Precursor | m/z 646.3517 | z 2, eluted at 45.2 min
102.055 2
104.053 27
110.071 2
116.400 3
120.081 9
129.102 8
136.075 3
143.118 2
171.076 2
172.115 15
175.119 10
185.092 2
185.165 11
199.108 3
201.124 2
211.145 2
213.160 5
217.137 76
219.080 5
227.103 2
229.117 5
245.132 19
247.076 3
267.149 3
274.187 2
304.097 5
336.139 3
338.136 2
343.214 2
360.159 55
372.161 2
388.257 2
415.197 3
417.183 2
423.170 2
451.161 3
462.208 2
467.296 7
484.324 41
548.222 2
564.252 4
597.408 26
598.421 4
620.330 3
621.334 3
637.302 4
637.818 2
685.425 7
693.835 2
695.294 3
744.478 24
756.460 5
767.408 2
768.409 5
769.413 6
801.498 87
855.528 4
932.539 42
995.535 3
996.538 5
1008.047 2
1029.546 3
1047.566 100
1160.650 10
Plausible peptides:
1) MLDMGFLPIVR [0.99]
Modifications: none; Precursor mass error: +4.7 ppm; Backbone bonds with an ion: 9 of 10; Protein's organism: Akkermansia muciniphila; Residues the ladder does not order: P8-I9
Annotated peaks:
102.055 2 none
104.053 27 M immonium
110.071 2 none
116.400 3 none
120.081 9 F immonium
129.102 8 none
136.075 3 none
143.118 2 none
171.076 2 none
172.115 15 none
175.119 10 y(1)
185.092 2 none
185.165 11 internal IV-CO
199.108 3 none
201.124 2 internal LD-CO
211.145 2 internal LP
213.160 5 internal IV
217.137 76 a(2)
219.080 5 internal DM-CO
227.103 2 none
229.117 5 internal LD
245.132 19 b(2)
247.076 3 internal DM
267.149 3 none
274.187 2 y(2)
304.097 5 internal DMG
336.139 3 internal MGF
338.136 2 none
343.214 2 none
360.159 55 b(3)
372.161 2 none
388.257 2 none
415.197 3 none
417.183 2 internal LDMG
423.170 2 none
451.161 3 internal DMGF
462.208 2 none
467.296 7 y(4)-NH3
484.324 41 y(4)
548.222 2 b(5)
564.252 4 none
597.408 26 y(5)
598.421 4 none
620.330 3 none
621.334 3 none
637.302 4 none
637.818 2 none
685.425 7 none
693.835 2 none
695.294 3 b(6)
744.478 24 y(6)
756.460 5 none
767.408 2 none
768.409 5 none
769.413 6 none
801.498 87 y(7)
855.528 4 none
932.539 42 y(8)
995.535 3 none
996.538 5 none
1008.047 2 none
1029.546 3 y(9)-H2O
1047.566 100 y(9)
1160.650 10 y(10)

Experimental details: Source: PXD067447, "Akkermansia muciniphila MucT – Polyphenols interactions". This sample is of Akkermansia muciniphila ATCC BAA-835 origin. The sample: strain: MucT (ATCC BAA-835); material: cells; medium: basal medium; treatment: vehicle control; time: 21 h. Proteins were subjected to digestion with trypsin. Instrument: Orbitrap Exploris 480, HCD.